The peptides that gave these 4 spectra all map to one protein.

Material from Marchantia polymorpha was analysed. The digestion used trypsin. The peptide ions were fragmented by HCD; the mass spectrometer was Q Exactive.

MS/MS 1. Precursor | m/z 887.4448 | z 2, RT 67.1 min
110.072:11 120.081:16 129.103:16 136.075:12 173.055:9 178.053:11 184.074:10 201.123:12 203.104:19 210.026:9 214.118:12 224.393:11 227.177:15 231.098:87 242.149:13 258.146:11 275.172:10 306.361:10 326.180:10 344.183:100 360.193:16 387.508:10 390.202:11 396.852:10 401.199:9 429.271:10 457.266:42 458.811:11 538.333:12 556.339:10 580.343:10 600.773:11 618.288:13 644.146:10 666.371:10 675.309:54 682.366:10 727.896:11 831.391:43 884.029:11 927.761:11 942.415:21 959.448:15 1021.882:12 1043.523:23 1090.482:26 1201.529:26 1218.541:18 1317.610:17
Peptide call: TELLVQMQGVGNNDQK
Estimated confidence: near certain
Next best: nothing close
Explained peaks:
* 344.183 = b3
* 231.098 = b2
* 675.309 = y6
* 831.391 = y8
* 457.266 = b4
* 1201.529 = y11-NH3
* 1090.482 = y10
* 942.415 = y9-NH3
* 203.104 = a2
* 1218.541 = y11
* 1317.610 = y12
* 129.103 = y1-H2O
* 227.177 = int(LL)
* 959.448 = y9
* 618.288 = y5
* 538.333 = b5-H2O
* 214.118 = int(GVG)
* 258.146 = y2-NH3
* 600.773 = y11-H2O++
* 390.202 = y3
* 666.371 = b6-H2O
* 556.339 = b5
* 275.172 = y2
* 429.271 = a4

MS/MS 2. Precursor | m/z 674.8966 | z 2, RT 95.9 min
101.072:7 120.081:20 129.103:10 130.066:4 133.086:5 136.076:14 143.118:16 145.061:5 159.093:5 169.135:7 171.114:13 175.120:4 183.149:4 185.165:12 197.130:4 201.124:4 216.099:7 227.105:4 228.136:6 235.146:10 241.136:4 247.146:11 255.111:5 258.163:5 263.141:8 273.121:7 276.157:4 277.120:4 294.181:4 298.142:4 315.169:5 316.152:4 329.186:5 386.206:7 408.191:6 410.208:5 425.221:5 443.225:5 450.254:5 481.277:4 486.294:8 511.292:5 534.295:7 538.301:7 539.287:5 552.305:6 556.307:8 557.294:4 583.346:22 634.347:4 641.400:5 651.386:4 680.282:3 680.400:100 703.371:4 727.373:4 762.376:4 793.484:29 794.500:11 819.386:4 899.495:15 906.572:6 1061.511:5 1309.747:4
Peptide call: GLGSQILPPPIEK
Estimated confidence: near certain
Next best: nothing close
Explained peaks:
* 680.400 = y6
* 793.484 = y7
* 583.346 = y5
* 143.118 = a2
* 171.114 = b2
* 129.103 = y1-H2O
* 486.294 = y4
* 556.307 = b6
* 386.206 = int(LGSQ)
* 538.301 = b6-H2O
* 101.072 = imm Q
* 273.121 = int(GSQ)
* 216.099 = int(SQ)
* 534.295 = int(PPPIE)
* 228.136 = b3
* 906.572 = y8
* 539.287 = b6-NH3
* 255.111 = int(GSQ-H2O)
* 315.169 = b4
* 145.061 = int(GS)
* 425.221 = b5-H2O
* 443.225 = b5
* 276.157 = y2
* 651.386 = b7-H2O

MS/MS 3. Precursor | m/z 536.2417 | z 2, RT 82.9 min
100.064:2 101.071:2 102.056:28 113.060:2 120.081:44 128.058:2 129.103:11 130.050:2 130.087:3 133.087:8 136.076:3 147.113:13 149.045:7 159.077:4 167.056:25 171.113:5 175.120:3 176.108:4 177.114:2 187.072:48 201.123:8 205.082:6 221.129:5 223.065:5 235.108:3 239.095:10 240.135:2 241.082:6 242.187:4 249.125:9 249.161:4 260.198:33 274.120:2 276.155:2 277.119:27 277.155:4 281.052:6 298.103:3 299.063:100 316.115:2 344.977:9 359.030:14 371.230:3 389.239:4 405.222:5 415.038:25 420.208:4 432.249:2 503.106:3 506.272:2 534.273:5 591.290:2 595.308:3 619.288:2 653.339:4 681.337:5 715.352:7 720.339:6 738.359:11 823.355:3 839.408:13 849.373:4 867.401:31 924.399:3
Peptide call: FTREFGEEG
Estimated confidence: near certain
Next best: nothing close
Explained peaks:
* 187.072 = y2-H2O
* 120.081 = imm F
* 867.401 = b7
* 102.056 = imm E
* 839.408 = a7
* 738.359 = b6
* 249.125 = b2
* 205.082 = y2
* 720.339 = b6-H2O
* 681.337 = b5
* 221.129 = a2
* 405.222 = b3
* 534.273 = b4
* 653.339 = a5
* 823.355 = y7
* 924.399 = y8
* 316.115 = y3-H2O
* 506.272 = a4

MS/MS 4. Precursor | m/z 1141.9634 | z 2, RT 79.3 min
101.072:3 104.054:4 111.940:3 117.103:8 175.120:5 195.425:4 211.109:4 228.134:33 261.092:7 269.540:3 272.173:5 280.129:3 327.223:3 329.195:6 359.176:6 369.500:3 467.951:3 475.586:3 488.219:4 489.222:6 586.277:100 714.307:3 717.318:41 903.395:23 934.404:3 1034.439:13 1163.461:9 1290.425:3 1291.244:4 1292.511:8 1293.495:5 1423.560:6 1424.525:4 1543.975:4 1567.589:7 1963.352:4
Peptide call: VQMENNGSMEEMWMPC(+57.02)GPR
Estimated confidence: near certain
Next best: nothing close
Explained peaks:
* 586.277 = y5
* 717.318 = y6
* 228.134 = b2
* 903.395 = y7
* 1034.439 = y8
* 1163.461 = y9
* 1292.511 = y10
* 261.092 = int(ME)
* 329.195 = y3
* 359.176 = b3
* 489.222 = y4
* 1423.560 = y11
* 272.173 = y2
* 175.120 = y1
* 104.054 = imm M
* 488.219 = b4
* 211.109 = b2-NH3
* 101.072 = imm Q

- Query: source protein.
  Vesicle-fusing ATPase (AXG93_1847s1450, A0A176VH70).

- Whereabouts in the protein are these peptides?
  TELLVQMQGVGNNDQK (641-656), VQMENNGSMEEMWMPCGPR (750-768), GLGSQILPPPIEK (784-796), FTREFGEEG (821-829).

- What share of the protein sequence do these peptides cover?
  57 of 829 residues; coverage 7%.